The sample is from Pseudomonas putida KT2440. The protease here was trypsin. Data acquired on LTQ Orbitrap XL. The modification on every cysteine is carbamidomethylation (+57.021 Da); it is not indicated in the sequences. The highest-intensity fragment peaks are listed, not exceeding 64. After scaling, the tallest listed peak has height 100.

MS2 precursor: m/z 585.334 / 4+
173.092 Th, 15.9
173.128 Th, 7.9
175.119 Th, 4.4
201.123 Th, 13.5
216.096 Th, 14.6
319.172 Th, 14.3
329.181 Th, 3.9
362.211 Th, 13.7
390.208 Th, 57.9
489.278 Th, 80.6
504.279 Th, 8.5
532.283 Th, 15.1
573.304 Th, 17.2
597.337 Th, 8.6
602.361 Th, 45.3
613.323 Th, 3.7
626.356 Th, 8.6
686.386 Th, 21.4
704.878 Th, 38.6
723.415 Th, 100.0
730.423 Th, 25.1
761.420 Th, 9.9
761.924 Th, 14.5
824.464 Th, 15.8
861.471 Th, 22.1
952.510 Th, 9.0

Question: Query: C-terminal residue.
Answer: R, that is, arginine.

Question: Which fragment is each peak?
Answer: 175.119: y(1) +R | 626.356: y(5) | 723.415: y(6) +P | 362.211: y(6)++ | 824.464: y(7) +T | 952.510: y(8) +Q | 597.337: y(10)++ +LQ | 704.878: y(12)++ +SQ | 761.420: y(13)++ +I | 861.471: y(15)++ +SI | 173.092: b(2) +TA | 504.279: b(5) +AFL | 532.283: y(9)-NH3++ | 686.386: b(7)-H2O | 173.128: IS-CO internal | 201.123: IS internal | 216.096: SQ internal | 329.181: ISQ internal | 761.924: y(13)++ M+1

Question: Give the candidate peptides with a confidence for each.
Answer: TAAFLISIISQLQQTPPPKER [0.99]
Likely also present: TSELTVMMMQLVASGR/3 at m/z 585.29, with 319.172: y(3) | 390.208: y(4) | 489.278: y(5) | 602.361: y(6) | 730.423: y(7)